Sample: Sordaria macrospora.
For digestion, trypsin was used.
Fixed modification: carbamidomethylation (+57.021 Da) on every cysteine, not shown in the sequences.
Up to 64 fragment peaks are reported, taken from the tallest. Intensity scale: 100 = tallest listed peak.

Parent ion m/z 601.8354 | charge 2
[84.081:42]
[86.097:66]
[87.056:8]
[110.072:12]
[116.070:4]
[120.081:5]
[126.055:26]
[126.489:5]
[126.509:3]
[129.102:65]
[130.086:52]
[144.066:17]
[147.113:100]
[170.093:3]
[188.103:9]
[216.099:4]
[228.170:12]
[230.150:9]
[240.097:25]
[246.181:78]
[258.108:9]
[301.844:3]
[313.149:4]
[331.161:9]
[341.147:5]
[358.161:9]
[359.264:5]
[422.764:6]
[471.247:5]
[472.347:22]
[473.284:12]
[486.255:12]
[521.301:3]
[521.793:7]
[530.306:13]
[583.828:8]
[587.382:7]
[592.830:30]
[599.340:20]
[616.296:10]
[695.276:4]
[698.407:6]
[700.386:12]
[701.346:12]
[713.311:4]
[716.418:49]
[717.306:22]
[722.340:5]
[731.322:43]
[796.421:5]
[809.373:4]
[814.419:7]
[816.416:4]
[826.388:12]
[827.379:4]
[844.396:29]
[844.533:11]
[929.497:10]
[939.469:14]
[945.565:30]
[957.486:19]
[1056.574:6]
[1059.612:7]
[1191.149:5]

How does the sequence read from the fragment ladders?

Precursor: m/z 601.8354; charge: 2+; neutral mass: 1201.656 Da.

The y series is read from the C-terminus and starts from water plus a proton (19.018):
y1 147.113: +128.095 = K
y2 246.181: +99.068 = V
y3 359.264: +113.083 = L/I
y4 472.347: +113.083 = L/I
y5 587.382: +115.035 = D
y6 716.418: +129.036 = E
y8 945.565: +229.147 = a gap, perhaps K + T
y9 1059.612: +114.047 = N
From the final y ion to the full peptide (MH+): 143.05 = T with the terminal +42.01

Series: b; read from: N-terminus; start: a proton (1.007):
b1 144.066: +143.059 = T with the terminal +42.01
b2 258.108: +114.042 = N
b? 616.296: +358.188 = unidentified residues
b? 731.322: +115.026 = D
b? 844.396: +113.074 = L/I
b? 957.486: +113.090 = L/I
b? 1056.574: +99.088 = V
Last b ion to whole peptide (MH+, less water): 128.08 = K

From these steps alone: (ac)-TN{229.147}EDLLVK. Any L could be I.

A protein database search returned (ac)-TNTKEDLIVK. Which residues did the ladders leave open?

229.147: TK, 229.143 by calculation
The peptide's calculated mass is 1201.655 Da.

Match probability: 0.99
Peak identities: y1 = 147.11; y2 = 246.18; y3 = 359.26; y4 = 472.35; y5 = 587.38; y6 = 716.42; y7++ = 422.76; y8 = 945.57; y8++ = 473.28; y9 = 1059.61; y9++ = 530.31; b1 = 144.07; b2 = 258.11; b5 = 616.30; b6 = 731.32; b7 = 844.40; b8 = 957.49; b9 = 1056.57; y1-H2O = 129.10; y1-NH3 = 130.09; y2-H2O = 228.17; y6-H2O = 698.41; y9-H2O++ = 521.30; y9-NH3++ = 521.79; b2-H2O = 240.10; b3-H2O = 341.15; b6-H2O = 713.31; b7-H2O = 826.39; b7-NH3 = 827.38; b8-H2O = 939.47; a1 = 116.07; a3 = 331.16; a8 = 929.50; parent-H2O++ = 592.83; internal NT-CO = 188.10; internal NT = 216.10; internal TK = 230.15; internal EDL = 358.16; internal EDLI = 471.25; internal KEDL = 486.26; immonium K-NH3 = 84.08; immonium L/I = 86.10; immonium N = 87.06